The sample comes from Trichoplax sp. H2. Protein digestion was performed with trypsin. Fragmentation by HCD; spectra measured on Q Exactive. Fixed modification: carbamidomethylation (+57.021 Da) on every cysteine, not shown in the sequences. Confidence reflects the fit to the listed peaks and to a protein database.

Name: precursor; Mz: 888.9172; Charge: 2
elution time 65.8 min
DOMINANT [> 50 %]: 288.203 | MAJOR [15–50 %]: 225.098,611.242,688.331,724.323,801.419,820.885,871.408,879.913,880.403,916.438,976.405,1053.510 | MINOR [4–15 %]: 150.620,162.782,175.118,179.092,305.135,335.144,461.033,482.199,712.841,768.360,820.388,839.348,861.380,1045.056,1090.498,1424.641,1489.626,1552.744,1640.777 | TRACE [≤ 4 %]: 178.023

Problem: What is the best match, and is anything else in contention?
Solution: HSQEEIHDIGNNDLR
Chance of being right: 0.99
Alternative assignments: none

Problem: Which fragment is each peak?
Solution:
288.203 y2
880.403 precursor-NH3²⁺
879.913 precursor-H2O²⁺
225.098 b2
916.438 y8
801.419 y7
1053.510 y9
724.323 b6
688.331 y6
976.405 b8
611.242 b5
175.118 y1
1489.626 b13
482.199 b4
335.144 b3-H2O
861.380 b7
768.360 y13-NH3²⁺
1552.744 y13
712.841 y12²⁺
820.388 y14²⁺